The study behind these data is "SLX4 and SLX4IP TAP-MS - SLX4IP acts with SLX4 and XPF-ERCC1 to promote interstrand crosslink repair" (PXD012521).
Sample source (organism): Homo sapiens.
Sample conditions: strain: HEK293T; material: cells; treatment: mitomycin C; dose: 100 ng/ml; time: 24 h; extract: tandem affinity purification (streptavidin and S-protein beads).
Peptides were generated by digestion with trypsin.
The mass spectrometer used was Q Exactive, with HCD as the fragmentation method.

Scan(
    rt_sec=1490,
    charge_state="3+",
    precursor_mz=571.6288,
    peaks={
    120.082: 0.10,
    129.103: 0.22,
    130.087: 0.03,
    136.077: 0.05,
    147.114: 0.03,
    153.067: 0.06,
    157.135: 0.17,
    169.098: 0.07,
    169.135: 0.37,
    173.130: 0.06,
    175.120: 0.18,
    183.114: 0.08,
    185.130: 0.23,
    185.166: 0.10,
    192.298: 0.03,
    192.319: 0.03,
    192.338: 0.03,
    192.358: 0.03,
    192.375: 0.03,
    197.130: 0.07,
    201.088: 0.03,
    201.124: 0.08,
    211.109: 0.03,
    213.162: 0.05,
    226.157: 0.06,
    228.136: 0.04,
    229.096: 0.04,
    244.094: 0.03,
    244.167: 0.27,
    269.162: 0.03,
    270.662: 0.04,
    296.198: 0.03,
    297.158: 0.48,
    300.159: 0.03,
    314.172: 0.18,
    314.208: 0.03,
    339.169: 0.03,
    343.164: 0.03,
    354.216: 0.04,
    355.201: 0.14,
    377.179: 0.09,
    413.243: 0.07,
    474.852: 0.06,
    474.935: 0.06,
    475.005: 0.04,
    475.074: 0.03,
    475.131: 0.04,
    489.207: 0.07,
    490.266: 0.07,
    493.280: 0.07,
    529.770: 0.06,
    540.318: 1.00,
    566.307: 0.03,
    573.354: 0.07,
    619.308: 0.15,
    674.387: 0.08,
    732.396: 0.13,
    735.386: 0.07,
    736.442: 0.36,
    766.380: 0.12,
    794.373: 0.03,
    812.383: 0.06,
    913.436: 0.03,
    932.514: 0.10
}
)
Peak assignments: 129.103: y(1)-H2O; 130.087: y(1)-NH3; 147.114: y(1); 157.135: a(2); 185.130: b(2); 226.157: y(2)-H2O; 244.167: y(2); 270.662: y(5)++; 297.158: internal PAQ; 300.159: internal AEV; 314.172: b(3); 343.164: internal VQD; 354.216: y(3)-H2O; 355.201: y(3)-NH3; 413.243: b(4); 493.280: internal PVPAQ; 540.318: y(5); 736.442: y(7); 812.383: b(8)-H2O; 913.436: b(9)-CH4SO
Shortlist:
1. LAEVQDSSM(+15.99)PVPAQPK - very likely, 90%
Calculated mass: 1711.8451 Da
Matched intensity: 54%
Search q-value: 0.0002
Taxon: Homo sapiens
Neutral mass: 1711.865 Da
Residues the ladder does not order: L1-A2, Q5-M9, P10-V11, P12-Q14